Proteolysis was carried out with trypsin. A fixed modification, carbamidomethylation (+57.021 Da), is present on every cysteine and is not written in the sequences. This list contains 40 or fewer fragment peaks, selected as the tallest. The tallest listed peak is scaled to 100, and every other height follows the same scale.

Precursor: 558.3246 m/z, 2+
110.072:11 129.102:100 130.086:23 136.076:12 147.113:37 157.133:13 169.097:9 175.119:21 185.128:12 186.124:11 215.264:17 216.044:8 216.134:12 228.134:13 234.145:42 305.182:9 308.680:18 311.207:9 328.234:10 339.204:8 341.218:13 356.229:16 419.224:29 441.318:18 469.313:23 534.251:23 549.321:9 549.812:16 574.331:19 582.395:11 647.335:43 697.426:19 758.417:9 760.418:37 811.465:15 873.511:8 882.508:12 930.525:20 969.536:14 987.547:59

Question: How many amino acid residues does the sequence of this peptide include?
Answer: 11 residues in total.

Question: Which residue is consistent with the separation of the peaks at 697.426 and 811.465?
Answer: The separation is 114.039, consistent with asparagine (N) at residue mass 114.043.

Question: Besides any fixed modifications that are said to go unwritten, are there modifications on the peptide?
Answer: Modifications to report: none.

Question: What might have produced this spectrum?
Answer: KGGLILDNASK (high, 99%)

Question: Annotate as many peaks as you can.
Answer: 147.113: y1, 234.145: y2, 305.182: y3, 419.224: y4, 534.251: y5, 647.335: y6, 760.418: y7, 873.511: y8, 930.525: y9, 987.547: y10, 186.124: b2, 356.229: b4, 469.313: b5, 582.395: b6, 697.426: b7, 811.465: b8, 882.508: b9, 969.536: b10, 129.102: y1-H2O, 130.086: y1-NH3, 216.134: y2-H2O, 169.097: b2-NH3, 339.204: b4-NH3, 328.234: a4, 441.318: a5, 549.321: precursor-H2O 2+, 549.812: precursor-NH3 2+, 228.134: internal-GGL, 341.218: internal-GGLI

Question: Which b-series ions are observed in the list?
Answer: b2, b4, b5, b6, b7, b8, b9 and b10.

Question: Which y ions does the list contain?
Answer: y1, y2, y3, y4, y5, y6, y7, y8, y9 and y10.

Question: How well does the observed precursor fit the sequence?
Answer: Error in ppm: 0.0 (calculated m/z 558.3246).